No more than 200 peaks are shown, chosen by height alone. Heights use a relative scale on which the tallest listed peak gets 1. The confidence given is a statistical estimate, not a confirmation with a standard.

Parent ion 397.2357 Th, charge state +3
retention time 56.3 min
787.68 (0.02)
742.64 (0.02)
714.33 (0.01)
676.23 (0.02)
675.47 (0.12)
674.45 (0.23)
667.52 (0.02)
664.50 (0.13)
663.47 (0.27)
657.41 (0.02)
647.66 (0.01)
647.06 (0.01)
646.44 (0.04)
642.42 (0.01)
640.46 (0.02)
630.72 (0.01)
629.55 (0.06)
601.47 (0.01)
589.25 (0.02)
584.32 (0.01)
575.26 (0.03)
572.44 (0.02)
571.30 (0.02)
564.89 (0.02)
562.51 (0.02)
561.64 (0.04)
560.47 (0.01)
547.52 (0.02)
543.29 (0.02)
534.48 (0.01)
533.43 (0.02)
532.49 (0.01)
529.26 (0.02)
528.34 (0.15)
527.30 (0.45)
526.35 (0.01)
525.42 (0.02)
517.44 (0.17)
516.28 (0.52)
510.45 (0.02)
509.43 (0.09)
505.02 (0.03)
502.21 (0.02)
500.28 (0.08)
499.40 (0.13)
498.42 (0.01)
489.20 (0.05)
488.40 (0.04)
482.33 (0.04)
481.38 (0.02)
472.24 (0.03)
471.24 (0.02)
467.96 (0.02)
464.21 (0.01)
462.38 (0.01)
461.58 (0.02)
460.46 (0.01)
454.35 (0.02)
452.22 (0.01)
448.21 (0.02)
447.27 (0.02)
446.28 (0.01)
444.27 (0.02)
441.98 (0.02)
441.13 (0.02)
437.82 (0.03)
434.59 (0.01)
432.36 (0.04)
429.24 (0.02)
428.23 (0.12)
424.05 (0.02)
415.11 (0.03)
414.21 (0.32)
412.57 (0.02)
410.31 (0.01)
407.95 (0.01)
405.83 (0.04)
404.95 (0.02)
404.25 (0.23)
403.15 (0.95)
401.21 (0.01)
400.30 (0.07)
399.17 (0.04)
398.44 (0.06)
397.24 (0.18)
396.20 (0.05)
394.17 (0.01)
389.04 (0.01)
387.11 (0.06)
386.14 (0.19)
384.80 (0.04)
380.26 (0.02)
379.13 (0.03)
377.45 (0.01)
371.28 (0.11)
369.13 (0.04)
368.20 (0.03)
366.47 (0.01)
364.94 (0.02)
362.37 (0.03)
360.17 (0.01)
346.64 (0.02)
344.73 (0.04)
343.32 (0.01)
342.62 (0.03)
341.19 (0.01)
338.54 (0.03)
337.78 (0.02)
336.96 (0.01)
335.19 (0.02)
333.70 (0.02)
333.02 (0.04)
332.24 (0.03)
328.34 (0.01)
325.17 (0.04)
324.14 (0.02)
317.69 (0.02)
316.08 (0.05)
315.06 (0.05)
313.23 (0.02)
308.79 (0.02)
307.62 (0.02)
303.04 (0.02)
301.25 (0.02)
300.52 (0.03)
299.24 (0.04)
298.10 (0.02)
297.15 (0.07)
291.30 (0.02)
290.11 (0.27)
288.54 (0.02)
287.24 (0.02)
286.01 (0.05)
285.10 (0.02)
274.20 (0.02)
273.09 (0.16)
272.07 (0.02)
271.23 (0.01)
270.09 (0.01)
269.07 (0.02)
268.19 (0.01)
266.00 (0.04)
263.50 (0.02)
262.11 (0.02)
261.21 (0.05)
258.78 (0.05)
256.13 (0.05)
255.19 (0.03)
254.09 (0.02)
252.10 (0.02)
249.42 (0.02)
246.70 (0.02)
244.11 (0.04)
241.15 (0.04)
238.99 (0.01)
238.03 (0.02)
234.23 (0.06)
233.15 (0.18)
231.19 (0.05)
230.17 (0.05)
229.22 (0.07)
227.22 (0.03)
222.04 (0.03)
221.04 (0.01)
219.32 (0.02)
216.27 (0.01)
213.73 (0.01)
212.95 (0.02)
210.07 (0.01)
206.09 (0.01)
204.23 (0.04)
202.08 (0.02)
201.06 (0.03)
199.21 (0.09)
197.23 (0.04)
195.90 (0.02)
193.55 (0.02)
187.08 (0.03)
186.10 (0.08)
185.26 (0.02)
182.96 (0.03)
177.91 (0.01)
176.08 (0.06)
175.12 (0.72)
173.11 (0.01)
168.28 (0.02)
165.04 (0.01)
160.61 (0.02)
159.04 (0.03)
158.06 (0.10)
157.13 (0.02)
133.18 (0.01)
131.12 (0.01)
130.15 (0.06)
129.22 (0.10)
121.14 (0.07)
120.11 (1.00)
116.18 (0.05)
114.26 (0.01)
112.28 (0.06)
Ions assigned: y1 +R 175.12, y2 +D 290.11, y3 +I 403.15, y4 +I 516.28, y5 +F 663.47, b2 +KG 186.10, b4 +EV 414.21, b5 +L 527.30, b6 +F 674.45, y2-NH3 273.09, imm F 120.11, y3 M+1 404.25, b4 M+1 415.11, y4 M+1 517.44, b5 M+1 528.34, y5 M+1 664.50, b6 M+1 675.47
Shortlist:
- KGEVLFIIDR | very high
Calculated monoisotopic mass: 1188.6867 Da
Error: -1.2 ppm
Cleavages seen: 7 of 9
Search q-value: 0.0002
Precursor neutral mass: 1188.685 Da
Order taken from the database: K1-G2, E3-V4

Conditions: Species sampled: Methylorubrum extorquens PA1. Sample conditions: strain: PA1; material: bacterial cells; setting: in planta (Arabidopsis thaliana phyllosphere). Proteins were digested with trypsin. Fragmentation was carried out by HCD, with Orbitrap Fusion as the instrument. Fragments were measured at unit resolution, so match them within 0.5 m/z.